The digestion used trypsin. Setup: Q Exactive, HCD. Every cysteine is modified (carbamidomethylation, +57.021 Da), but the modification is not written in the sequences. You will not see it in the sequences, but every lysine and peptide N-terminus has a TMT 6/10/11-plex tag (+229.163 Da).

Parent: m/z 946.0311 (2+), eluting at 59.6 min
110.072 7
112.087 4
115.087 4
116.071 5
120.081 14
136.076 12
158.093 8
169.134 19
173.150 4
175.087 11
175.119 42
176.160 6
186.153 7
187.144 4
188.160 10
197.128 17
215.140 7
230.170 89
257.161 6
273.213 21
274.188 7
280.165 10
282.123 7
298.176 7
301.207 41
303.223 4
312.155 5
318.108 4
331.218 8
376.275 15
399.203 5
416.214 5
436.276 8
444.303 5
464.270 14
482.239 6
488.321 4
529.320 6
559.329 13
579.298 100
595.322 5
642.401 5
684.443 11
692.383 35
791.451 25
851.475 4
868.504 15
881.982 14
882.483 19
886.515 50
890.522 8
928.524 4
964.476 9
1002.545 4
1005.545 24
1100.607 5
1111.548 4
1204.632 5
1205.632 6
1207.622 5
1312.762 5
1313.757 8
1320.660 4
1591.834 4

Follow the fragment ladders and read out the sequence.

With m/z 946.0311 and charge 2+, the precursor has a neutral mass of 1890.048 Da.

y ions, from the C-terminus, starting at water plus a proton (19.018):
y1 175.119: +156.101 = R
y2 274.188: +99.069 = V
y4 488.321: +214.133 = tentatively L/I + T, order unknown
y6 684.443: +196.122 = tentatively P + V, order unknown
y(n) 886.515: +202.072 = tentatively A + M, or D + S, order unknown
y(n) 1100.607: +214.092 = tentatively D + V, order unknown
y(n) 1312.762: +212.155 = tentatively L/I + V, order unknown
Final y -> MH+: 578.29 = tentatively W + Y, after taking off the terminal +229.16, order unknown

Beginning at a proton (1.007), read the b ions from the N-terminus:
b1 301.207: +300.200 = A with the terminal +229.16
b2 464.270: +163.063 = Y
b3 579.298: +115.028 = D
b4 692.383: +113.085 = L/I
b5 791.451: +99.068 = V
b6 890.522: +99.071 = V
b7 1005.545: +115.023 = D
b(n) 1207.622: +202.077 = tentatively A + M, or D + S, or T + T, order unknown

Reading, N- to C-terminus: AYDLVVD(202.077 Da)(196.122 Da)(214.133 Da)VR (unresolved stretches are given as masses). Mass does not tell L from I, so L stands for either.

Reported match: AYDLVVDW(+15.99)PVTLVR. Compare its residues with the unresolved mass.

Gap 202.077 -> W(+15.99) (202.074)
Gap 196.122 -> PV (196.121)
Gap 214.133 -> TL (214.132)
Total: 1890.045 Da calculated, 1890.048 Da from the precursor.

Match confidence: 90%
Fragment assignments:
- 112.087: imm(R-NH3)
- 136.076: imm(Y)
- 158.093: y1-NH3
- 169.134: internal PV-CO
- 175.119: y1
- 187.144: internal TL-CO
- 197.128: internal PV
- 215.140: internal TL
- 230.170: whole tag
- 257.161: y2-NH3
- 273.213: a1
- 274.188: y2
- 280.165: internal PVT-H2O
- 298.176: internal PVT
- 301.207: b1
- 318.108: internal DW(+15.99)
- 399.203: internal W(+15.99)PV
- 436.276: a2
- 464.270: b2
- 488.321: y4
- 579.298: b3
- 684.443: y6
- 692.383: b4
- 791.451: b5
- 868.504: y7-H2O
- 886.515: y7
- 890.522: b6
- 1005.545: b7
- 1100.607: y9
- 1207.622: b8
- 1312.762: y11
- 1313.757: y11 isotope